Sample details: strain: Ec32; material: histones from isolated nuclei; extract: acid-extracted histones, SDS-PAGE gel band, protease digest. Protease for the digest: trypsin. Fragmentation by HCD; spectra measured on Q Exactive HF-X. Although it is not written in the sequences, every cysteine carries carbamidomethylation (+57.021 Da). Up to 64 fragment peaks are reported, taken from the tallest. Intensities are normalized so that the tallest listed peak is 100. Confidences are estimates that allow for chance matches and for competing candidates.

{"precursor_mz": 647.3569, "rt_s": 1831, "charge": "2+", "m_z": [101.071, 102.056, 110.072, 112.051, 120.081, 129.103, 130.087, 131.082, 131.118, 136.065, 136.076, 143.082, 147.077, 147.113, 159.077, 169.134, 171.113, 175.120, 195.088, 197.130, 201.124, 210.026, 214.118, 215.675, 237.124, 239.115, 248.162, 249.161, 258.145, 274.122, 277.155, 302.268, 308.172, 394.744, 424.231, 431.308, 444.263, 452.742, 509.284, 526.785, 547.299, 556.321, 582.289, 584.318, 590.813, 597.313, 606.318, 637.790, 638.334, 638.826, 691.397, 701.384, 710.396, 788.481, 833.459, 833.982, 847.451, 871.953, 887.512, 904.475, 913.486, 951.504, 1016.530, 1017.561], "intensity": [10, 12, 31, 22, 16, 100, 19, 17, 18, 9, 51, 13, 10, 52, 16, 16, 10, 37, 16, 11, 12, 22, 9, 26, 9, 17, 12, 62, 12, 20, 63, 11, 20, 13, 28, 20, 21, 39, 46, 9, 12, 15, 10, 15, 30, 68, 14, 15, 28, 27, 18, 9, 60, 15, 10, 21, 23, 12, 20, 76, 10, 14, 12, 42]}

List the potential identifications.
IYIGHLSPHTR, secure, 99%

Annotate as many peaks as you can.
110.072 → imm(H)
136.076 → imm(Y)
171.113 → int. IG
175.120 → y1+
195.088 → int. GH
201.124 → int. LS
239.115 → int. HT
249.161 → a2+
277.155 → b2+
308.172 → int. IGH
424.231 → y7++
452.742 → y8++
509.284 → y9++
584.318 → b5+
590.813 → y10++
597.313 → y5+
710.396 → y6+
847.451 → y7+
904.475 → y8+
1017.561 → y9+

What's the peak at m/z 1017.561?
The peak at m/z 1017.561 belongs to y9+, i.e. the last 9 residues (IGHLSPHTR), charge 1+.

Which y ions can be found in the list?
y1, y5, y6, y7, y8, y9 and y10.

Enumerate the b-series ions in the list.
b2 and b5.

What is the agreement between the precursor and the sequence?
The error is +0.2 ppm, given a calculated m/z of 647.3568.